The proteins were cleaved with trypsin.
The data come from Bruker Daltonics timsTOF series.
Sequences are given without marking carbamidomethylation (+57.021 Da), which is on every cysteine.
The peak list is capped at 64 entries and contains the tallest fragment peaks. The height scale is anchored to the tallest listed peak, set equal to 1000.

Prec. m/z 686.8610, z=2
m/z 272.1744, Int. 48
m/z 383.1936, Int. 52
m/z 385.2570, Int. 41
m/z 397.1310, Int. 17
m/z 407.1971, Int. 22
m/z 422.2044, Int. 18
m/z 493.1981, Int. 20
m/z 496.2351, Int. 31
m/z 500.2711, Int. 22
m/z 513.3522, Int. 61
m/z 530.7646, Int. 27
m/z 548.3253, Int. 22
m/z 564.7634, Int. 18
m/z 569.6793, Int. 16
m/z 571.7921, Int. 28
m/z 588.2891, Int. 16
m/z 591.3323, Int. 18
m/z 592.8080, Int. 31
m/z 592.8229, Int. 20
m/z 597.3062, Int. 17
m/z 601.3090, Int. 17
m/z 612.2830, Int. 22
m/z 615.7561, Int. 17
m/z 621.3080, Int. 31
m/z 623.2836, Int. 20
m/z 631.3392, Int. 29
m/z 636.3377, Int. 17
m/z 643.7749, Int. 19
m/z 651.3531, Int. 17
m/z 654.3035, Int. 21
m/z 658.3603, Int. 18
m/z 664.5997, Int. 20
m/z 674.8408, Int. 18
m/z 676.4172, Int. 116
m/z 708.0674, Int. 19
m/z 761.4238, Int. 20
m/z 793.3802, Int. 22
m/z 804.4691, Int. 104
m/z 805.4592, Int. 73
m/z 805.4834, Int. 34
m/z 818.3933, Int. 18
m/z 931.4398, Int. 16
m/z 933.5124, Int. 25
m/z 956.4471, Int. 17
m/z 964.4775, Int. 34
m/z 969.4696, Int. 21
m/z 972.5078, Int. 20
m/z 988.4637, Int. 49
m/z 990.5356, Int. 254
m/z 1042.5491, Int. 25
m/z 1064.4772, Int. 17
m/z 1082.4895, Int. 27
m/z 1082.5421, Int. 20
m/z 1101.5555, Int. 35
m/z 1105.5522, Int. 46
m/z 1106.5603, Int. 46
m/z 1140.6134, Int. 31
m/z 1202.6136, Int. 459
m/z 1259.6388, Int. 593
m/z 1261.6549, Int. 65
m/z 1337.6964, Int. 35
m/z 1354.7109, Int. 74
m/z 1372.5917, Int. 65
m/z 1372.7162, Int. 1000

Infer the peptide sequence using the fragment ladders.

Precursor m/z 686.8610, charge 2+, neutral mass 1371.707 Da.

From a start of water plus a proton (19.018), the y ions read from the C-terminal end:
y2 272.1744: +253.1566 = a gap that may be P + R (this step gives no order)
y3 385.2570: +113.0826 = L/I
y4 513.3522: +128.0952 = K
y5 676.4172: +163.0650 = Y
y6 804.4691: +128.0519 = Q
y7 933.5124: +129.0433 = E
y8 990.5356: +57.0232 = G
y9 1105.5522: +115.0166 = D
y10 1202.6136: +97.0614 = P
y11 1259.6388: +57.0252 = G
Last y ion to whole peptide (MH+): 113.08 = L/I

b ladder (N-terminus first), start = proton (1.007):
b? 383.1936: +382.1863 = unidentified residues
b? 988.4637: +605.2701 = unidentified residues
b? 1101.5555: +113.0918 = L/I
The last b ion falls 253.15 short of MH+ minus water, which corresponds to a gap that may be P + R (this step gives no order)

Combined: LGPDGEQYKL[gap 253.1566]. These steps give only the mass of each gap. I and L are not distinguished.

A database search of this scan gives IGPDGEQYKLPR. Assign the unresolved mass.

- PR: calculated 253.154, observed 253.1566
Total: 1371.715 Da calculated, 1371.707 Da from the precursor.

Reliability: 0.99
Explained peaks:
mz,ion
1372.7162,prec
1259.6388,y11
1202.6136,y10
990.5356,y8
676.4172,y5
804.4691,y6
513.3522,y4
383.1936,b4
988.4637,b9
272.1744,y2
1105.5522,y9
1106.5603,y9 isotope
385.2570,y3
1101.5555,b10
592.8080,y10-H2O++
621.3080,y11-H2O++
933.5124,y7
972.5078,y8-H2O
422.2044,b5-H2O